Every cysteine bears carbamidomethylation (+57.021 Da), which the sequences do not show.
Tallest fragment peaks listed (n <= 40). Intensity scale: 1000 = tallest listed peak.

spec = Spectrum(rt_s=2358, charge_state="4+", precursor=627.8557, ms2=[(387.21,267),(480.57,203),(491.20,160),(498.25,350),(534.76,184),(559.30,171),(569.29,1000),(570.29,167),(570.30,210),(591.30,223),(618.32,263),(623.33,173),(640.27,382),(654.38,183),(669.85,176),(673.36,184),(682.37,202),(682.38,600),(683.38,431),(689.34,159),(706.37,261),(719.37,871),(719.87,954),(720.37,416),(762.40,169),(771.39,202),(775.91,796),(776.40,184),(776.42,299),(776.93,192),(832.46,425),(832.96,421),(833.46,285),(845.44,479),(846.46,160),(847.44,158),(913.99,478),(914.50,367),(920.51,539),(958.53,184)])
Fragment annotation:
618.32: y11 2+
719.87: y13 2+
775.91: y14 2+
832.46: y15 2+
913.99: y16 2+
498.25: b4
569.29: b5
682.38: b6
845.44: b7
958.53: b8
654.38: a6
623.33: precursor-H2O 4+
570.29: b5 isotope
846.46: b7 isotope
Putative IDs:
* RVNQAIYLITTGAREASFRTIK (very likely)
Modifications: none
Intensity explained: 46%
Protein: 40S small subunit ribosomal protein uS7 (A0A7L5NXW3)
Protein positions: 132-153
Order not fixed by the main ion series: R1-Q4, G12-K22

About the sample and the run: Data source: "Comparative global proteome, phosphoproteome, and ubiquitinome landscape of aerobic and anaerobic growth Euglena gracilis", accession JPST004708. The sample material stems from Euglena gracilis. Experimental condition: strain: NIES-48; material: cells; treatment: anaerobic (sealed, dark, no shaking, 2 days); medium: nitrogen-free modified Cramer-Myers medium pH 3.5; extract: K-epsilon-GG ubiquitin remnant peptide enrichment; method: timsTOF HT, 60 min gradient, DDA. Digestion: trypsin. Fragments were measured at unit resolution, so match them within 0.5 m/z.